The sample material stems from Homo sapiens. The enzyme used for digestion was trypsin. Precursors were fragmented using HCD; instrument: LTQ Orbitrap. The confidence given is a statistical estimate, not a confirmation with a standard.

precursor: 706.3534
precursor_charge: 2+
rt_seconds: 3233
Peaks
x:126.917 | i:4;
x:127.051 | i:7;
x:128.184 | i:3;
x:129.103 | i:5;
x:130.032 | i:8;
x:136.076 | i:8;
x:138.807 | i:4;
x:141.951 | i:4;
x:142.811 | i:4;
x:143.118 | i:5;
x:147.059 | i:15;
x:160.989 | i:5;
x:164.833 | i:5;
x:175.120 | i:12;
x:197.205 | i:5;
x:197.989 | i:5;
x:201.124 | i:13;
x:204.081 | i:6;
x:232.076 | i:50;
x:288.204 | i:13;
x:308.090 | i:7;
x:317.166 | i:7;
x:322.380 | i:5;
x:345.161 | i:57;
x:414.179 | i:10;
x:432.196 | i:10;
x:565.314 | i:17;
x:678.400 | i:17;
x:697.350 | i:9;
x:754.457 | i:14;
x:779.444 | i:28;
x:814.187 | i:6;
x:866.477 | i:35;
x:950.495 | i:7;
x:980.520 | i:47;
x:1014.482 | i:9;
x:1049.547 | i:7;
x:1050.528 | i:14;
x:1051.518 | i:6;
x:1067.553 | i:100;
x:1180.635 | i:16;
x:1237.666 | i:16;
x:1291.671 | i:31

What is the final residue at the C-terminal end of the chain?
Arginine (R)

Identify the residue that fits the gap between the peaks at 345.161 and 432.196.
Subtraction gives 87.035, which matches the residue mass of serine (S) (87.032).

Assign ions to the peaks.
175.12: y1, 288.20: y2, 565.31: y4, 678.40: y5, 779.44: y6, 866.48: y7, 980.52: y8, 1067.55: y9, 1180.64: y10, 1237.67: y11, 232.08: b2, 345.16: b3, 432.20: b4, 1049.55: y9-H2O, 1050.53: y9-NH3, 414.18: b4-H2O, 147.06: a1, 204.08: a2, 317.17: a3, 697.35: p-H2O²⁺, 201.12: internal LS, 136.08: imm Y

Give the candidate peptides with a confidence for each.
C[Propionamide]GLSNSTLNYLR - 90%

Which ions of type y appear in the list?
y1, y2, y4, y5, y6, y7, y8, y9, y10 and y11.

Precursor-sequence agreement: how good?
m/z calculated: 706.3536. Resulting error: -0.2 ppm.

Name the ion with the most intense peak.
Ion: y9. m/z: 1067.553. Corresponds to the last 9 residues (SNSTLNYLR), charge 1+.